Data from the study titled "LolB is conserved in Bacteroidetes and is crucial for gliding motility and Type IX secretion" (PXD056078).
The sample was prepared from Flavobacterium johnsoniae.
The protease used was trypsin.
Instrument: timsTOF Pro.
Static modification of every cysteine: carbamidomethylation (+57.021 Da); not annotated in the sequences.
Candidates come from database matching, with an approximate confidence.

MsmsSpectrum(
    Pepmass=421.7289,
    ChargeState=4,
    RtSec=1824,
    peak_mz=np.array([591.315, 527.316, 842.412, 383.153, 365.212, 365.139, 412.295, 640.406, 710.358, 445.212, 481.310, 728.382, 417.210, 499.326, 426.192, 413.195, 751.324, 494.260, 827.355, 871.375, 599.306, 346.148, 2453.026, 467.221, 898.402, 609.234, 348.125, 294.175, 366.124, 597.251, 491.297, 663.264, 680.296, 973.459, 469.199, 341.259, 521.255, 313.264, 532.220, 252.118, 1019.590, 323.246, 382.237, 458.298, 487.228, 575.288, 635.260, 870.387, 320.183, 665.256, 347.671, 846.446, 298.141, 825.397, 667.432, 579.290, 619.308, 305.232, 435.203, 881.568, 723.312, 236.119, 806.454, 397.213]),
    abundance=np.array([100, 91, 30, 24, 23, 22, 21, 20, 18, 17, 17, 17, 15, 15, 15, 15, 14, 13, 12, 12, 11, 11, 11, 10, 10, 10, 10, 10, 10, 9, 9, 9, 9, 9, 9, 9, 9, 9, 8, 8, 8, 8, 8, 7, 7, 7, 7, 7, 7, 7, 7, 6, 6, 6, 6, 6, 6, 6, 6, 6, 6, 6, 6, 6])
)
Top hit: KVLADLAMNHPEAFK [0.99]
Modified residues: none | Formula: C76H122N20O21S | Calculated monoisotopic mass: 1682.8814 Da | Intensity explained: 49% | Backbone bonds with an ion: 10 of 14 | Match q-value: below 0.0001 | Species: Flavobacterium johnsoniae | Observed mass: 1682.886 Da
Fragment assignments:
| m/z | ion |
|---|---|
| 298.141 | internal PEA |
| 313.264 | a3+ |
| 323.246 | b3-H2O+ |
| 341.259 | b3+ |
| 365.212 | y3+ |
| 412.295 | b4+ |
| 413.195 | y7-NH3++ |
| 487.228 | y8++ |
| 494.260 | y4+ |
| 499.326 | a5+ |
| 527.316 | b5+ |
| 579.290 | y10++ |
| 591.315 | y5+ |
| 640.406 | b6+ |
| 710.358 | y6-H2O+ |
| 728.382 | y6+ |
| 825.397 | y7-NH3+ |
| 842.412 | y7+ |
| 973.459 | y8+ |